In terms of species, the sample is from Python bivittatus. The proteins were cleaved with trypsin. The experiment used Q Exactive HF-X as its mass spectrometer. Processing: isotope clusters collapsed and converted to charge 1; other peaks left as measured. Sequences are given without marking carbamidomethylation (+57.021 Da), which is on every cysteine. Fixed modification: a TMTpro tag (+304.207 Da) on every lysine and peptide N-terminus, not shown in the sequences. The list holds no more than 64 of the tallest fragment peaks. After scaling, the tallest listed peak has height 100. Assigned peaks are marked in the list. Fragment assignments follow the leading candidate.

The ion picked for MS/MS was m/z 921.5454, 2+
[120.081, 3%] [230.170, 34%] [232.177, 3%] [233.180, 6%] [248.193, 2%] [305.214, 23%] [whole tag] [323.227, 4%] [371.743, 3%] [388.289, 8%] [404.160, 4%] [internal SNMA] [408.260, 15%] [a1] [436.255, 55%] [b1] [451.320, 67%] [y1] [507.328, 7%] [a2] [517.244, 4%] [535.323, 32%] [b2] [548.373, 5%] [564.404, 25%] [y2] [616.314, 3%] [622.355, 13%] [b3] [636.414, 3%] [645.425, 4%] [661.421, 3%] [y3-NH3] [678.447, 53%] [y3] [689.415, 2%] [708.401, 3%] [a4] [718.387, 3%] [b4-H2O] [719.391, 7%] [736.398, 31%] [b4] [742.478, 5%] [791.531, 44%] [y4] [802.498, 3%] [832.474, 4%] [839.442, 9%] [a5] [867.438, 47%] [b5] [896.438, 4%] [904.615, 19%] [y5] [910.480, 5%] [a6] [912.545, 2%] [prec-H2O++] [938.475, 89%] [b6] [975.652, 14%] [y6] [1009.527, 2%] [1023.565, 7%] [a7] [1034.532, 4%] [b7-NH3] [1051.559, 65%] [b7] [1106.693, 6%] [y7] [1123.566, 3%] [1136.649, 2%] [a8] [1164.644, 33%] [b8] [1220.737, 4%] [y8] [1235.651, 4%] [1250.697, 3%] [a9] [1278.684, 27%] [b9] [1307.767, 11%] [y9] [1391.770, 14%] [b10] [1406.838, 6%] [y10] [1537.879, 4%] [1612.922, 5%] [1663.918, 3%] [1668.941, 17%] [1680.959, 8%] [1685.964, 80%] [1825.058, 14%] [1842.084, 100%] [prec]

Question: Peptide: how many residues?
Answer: A total of 11 residues.

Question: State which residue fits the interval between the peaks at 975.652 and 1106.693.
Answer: A difference of 131.041 is observed; it matches methionine (M), residue mass 131.040.

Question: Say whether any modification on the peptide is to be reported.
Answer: Negative.

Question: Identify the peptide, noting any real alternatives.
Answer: MVSNMAIINIK (99%)

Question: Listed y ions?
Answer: y1, y2, y3, y4, y5, y6, y7, y8, y9 and y10.

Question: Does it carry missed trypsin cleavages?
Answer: No missed sites.

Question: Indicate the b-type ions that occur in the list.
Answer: b1, b2, b3, b4, b5, b6, b7, b8, b9 and b10.

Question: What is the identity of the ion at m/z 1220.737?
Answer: At m/z 1220.737 the ion is y8, which denotes the last 8 residues (NMAIINIK), charge 1+.